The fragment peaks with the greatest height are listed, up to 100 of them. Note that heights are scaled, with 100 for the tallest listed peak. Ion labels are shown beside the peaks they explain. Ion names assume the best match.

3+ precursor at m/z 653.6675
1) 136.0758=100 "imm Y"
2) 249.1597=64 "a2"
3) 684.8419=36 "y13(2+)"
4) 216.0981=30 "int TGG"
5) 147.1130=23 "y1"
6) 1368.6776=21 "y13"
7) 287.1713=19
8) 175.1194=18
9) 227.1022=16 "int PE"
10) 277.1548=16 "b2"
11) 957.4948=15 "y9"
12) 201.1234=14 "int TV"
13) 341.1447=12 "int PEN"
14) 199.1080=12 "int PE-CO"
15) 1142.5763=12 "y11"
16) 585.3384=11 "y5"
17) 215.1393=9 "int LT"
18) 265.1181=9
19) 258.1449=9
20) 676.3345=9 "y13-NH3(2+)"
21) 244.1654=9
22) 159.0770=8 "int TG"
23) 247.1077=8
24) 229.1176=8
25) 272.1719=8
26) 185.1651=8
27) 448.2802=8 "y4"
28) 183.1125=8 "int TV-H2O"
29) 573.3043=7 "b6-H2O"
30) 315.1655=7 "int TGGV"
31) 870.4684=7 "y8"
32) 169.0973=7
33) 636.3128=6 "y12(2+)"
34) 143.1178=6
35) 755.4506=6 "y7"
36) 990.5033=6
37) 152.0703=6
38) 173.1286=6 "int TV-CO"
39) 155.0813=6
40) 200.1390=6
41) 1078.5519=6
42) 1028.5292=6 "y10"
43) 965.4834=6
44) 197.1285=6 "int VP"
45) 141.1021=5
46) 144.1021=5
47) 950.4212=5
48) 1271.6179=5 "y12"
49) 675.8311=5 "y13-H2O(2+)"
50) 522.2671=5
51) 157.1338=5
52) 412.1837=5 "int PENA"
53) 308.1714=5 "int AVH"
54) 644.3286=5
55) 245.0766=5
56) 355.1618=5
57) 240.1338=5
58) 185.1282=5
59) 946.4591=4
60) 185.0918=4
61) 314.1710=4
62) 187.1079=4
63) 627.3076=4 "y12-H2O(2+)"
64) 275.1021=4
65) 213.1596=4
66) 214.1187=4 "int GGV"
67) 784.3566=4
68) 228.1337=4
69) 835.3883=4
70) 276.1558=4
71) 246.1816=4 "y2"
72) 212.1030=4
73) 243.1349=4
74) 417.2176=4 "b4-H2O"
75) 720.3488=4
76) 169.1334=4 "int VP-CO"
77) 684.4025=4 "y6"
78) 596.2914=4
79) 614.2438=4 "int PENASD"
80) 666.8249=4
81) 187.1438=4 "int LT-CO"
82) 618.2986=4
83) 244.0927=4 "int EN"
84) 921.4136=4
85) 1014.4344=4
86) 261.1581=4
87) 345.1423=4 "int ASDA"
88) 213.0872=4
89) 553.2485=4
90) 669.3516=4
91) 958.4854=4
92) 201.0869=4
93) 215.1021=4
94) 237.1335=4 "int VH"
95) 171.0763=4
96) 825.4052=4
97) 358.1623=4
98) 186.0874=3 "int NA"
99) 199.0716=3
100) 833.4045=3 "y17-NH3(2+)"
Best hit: YLTGGVPENASDAVHTTVK (prob. 99%)
Elemental formula: C85H135N23O30 | Error: +3.1 ppm | Share of listed intensity explained: 64% | Bond coverage: 13 of 18 | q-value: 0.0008 | Peptide ends: one end was not made by the enzyme | Stretches of unproven order: Y1-L2, T3-V6

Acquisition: Species in the dataset: Caenorhabditis elegans and Homo sapiens. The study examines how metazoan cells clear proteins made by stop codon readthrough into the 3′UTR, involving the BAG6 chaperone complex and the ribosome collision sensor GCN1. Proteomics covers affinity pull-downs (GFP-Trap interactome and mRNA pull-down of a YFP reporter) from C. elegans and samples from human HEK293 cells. Digestion enzyme: trypsin. Fragment spectra were generated by HCD and measured on Q Exactive HF.